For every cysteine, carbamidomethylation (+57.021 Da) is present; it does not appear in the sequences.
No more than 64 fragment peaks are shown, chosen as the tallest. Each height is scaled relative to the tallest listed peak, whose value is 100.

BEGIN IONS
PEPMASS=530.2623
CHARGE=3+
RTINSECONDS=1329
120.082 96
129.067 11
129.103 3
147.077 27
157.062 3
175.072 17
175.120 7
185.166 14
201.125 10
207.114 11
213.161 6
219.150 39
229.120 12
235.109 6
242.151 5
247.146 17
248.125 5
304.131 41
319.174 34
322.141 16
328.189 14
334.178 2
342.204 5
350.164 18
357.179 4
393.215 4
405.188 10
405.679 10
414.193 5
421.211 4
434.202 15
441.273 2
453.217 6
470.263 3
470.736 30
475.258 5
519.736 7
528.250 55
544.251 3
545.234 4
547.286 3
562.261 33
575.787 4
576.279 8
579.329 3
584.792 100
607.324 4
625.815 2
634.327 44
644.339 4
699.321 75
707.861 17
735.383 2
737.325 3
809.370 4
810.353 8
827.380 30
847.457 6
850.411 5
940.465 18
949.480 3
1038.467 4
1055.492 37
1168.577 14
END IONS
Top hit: SSFVIDLQHQDGSR 99%
Molecular formula: C67H105N21O24; Calculated mass: 1587.7641 Da; Error: +0.6 ppm; Matched intensity: 94%; Cleavages seen: 11 of 13; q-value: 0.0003; Termini: one end was not made by the enzyme
Fragment assignments: 584.792 = y10++ | 120.082 = imm(F) | 699.321 = y6 | 528.250 = y9++ | 634.327 = y11++ | 304.131 = b3-H2O | 219.150 = int FV-CO | 1055.492 = y9 | 319.174 = y3 | 562.261 = y5 | 827.380 = y7 | 470.736 = y8++ | 147.077 = a2 | 350.164 = y6++ | 940.465 = y8 | 707.861 = y12++ | 247.146 = int FV | 175.072 = b2 | 322.141 = b3 | 434.202 = y4 | 328.189 = int VID | 185.166 = int VI-CO | 1168.577 = y10 | 229.120 = int ID | 207.114 = int SF-CO | 201.125 = int ID-CO | 405.679 = y7-NH3++ | 405.188 = y7-H2O++ | 576.279 = y10-NH3++ | 810.353 = y7-NH3 | 519.736 = y9-NH3++ | 175.120 = y1 | 235.109 = int SF | 213.161 = int VI | 475.258 = int FVID | 242.151 = int LQ | 342.204 = int IDL | 414.193 = y7++ | 545.234 = y5-NH3 | 421.211 = b4 | 1038.467 = y9-NH3 | 575.787 = y10-H2O++ | 393.215 = a4 | 809.370 = y7-H2O | 357.179 = int DLQ | 470.263 = int IDLQ | 157.062 = b2-H2O | 544.251 = y5-H2O | 334.178 = int SFV | 625.815 = y11-NH3++ | 441.273 = int VIDL

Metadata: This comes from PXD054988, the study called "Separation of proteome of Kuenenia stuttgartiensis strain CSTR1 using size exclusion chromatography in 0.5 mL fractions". Organism of origin: Candidatus Kuenenia stuttgartensis. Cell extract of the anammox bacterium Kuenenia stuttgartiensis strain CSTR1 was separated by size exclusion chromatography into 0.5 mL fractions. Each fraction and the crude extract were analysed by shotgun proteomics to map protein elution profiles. Conditions of this sample: run type: fraction series; strain: CSTR1; material: cell extract; extract: size exclusion fraction F4 (0.5 mL); fraction: F4. Peptides were produced with trypsin as the protease. Acquired on Orbitrap Fusion with HCD.